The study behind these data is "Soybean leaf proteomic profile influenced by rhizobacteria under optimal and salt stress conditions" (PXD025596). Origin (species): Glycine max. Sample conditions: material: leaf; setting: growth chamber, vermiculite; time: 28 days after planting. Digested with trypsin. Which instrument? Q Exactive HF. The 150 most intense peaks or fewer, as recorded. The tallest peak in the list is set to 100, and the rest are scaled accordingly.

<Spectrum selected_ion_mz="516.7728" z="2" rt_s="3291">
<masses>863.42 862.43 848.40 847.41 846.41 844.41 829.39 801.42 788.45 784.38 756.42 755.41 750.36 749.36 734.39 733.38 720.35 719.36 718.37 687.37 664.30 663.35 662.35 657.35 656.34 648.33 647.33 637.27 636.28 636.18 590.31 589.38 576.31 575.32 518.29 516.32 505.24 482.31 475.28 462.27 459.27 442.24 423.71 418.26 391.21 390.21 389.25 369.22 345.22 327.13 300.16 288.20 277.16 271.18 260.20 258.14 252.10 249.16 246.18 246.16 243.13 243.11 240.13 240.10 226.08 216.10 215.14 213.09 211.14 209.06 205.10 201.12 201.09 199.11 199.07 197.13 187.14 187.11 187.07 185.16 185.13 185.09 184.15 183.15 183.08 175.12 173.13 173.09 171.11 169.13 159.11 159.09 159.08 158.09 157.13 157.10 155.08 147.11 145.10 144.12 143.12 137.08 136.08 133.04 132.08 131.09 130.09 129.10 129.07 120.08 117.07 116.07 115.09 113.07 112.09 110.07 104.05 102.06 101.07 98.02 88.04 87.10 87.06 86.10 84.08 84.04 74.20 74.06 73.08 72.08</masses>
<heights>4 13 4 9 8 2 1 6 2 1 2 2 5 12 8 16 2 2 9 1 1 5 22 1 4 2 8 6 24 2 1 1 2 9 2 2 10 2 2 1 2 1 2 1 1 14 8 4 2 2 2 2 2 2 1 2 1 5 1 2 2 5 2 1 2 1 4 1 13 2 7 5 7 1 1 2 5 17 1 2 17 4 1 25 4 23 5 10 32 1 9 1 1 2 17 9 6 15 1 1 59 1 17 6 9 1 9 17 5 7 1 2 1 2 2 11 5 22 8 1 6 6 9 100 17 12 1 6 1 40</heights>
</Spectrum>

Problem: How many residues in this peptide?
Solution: Peptide length = 10 residues.

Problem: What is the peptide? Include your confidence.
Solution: GLEASGETLR (0.90)

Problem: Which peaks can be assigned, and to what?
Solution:
74.06	Imm-T
84.04	Imm-E-H2O
86.10	Imm-L/I
87.10	Imm-L/I isotope
102.06	Imm-E
112.09	Imm-R-NH3
143.12	a2+
144.12	a2+ isotope
158.09	y1-NH3+
171.11	b2+
175.12	y1+
216.10	internal ASG
271.18	y2-NH3+
288.20	y2+
300.16	b3+
389.25	y3+
575.32	y5+
662.35	y6+
663.35	y6+ isotope
733.38	y7+
734.39	y7+ isotope
844.41	y8-H2O+
862.43	y8+
Looks chimeric with: LAEAGMNVAR, 2+, precursor 516.27. Ions: b2+ 185.13, y2+ 246.16, y3+ 345.22, y4+ 459.27, y5+ 590.31, y6+ 647.33, y7+ 718.37, y8+ 847.41